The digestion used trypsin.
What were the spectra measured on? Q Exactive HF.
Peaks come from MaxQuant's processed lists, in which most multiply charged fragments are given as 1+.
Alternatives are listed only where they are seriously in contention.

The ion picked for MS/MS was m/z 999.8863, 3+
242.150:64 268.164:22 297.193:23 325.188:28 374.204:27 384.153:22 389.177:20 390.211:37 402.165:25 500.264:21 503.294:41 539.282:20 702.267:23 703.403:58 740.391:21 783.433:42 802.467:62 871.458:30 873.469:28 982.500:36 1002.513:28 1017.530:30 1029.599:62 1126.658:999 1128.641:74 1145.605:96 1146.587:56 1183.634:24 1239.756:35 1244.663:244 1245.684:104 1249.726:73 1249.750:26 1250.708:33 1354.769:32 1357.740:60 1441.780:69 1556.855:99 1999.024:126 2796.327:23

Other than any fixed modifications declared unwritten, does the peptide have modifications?
No, there is none to report.

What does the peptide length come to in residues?
The peptide is 29 residues long.

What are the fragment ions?
y4 at 390.21, y5 at 503.29, y7 at 703.40, y8 at 802.47, y11 at 1029.60, y12 at 1126.66, y13 at 1239.76, y14 at 1354.77, y15 at 1441.78, b3 at 374.20, b7 at 783.43, b9 at 1017.53, b10 at 1145.61, b11 at 1244.66, b12 at 1357.74, b14 at 1556.86, int. LQ at 242.15, int. LPG at 268.16, int. LPGG at 325.19

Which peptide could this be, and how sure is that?
YPLPALQFSQVLQASDLPGGLVSIITGGR
Posterior probability: 0.99

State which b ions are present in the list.
b3, b7, b9, b10, b11, b12 and b14.

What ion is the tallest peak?
The peak at m/z 1126.658 comes from y12, that is, the last 12 residues (PGGLVSIITGGR), charge 1+.

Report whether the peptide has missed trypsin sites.
No.

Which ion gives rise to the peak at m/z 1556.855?
m/z 1556.855, ion b14, the first 14 residues (YPLPALQFSQVLQA), charge 1+.